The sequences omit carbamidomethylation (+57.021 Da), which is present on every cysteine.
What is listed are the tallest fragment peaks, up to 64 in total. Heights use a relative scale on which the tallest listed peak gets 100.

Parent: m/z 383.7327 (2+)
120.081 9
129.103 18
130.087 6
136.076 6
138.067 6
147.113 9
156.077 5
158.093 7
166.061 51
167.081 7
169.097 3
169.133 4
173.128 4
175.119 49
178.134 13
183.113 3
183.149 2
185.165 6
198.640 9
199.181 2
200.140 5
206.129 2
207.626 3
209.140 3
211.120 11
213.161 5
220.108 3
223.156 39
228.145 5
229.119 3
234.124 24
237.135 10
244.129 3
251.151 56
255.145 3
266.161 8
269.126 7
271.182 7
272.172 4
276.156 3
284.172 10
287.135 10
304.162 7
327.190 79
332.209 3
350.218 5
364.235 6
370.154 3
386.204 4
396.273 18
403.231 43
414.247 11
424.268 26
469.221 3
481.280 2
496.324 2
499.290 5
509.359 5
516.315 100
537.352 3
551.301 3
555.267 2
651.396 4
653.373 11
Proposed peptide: LHSKPGK
Conf.: uncertain, 60%
Other possibilities: anything else [uncertain, 40%]
Identified fragments: 129.103 y1-H2O | 130.087 y1-NH3 | 147.113 y1 | 223.156 a2 | 251.151 b2 | 327.190 y6²⁺ | 499.290 y5-NH3 | 516.315 y5 | 653.373 y6
Another precursor seems to contribute: ARPVINIVHK/3 at m/z 382.91, with 228.145 b2 | 284.172 y2 | 424.268 b4 | 496.324 y4 | 537.352 b5 | 651.396 b6

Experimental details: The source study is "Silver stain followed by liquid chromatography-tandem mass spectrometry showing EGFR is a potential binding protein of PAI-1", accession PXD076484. Derived from Homo sapiens. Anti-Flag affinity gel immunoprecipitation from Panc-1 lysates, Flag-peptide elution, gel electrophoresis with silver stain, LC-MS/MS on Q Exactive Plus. Conditions of this sample: strain: Panc-1; material: pancreatic ductal adenocarcinoma cells; treatment: pull-down with bait Flag-PAI-1; extract: anti-Flag immunoprecipitate. Protease used: trypsin. Setup: Q Exactive Plus, HCD.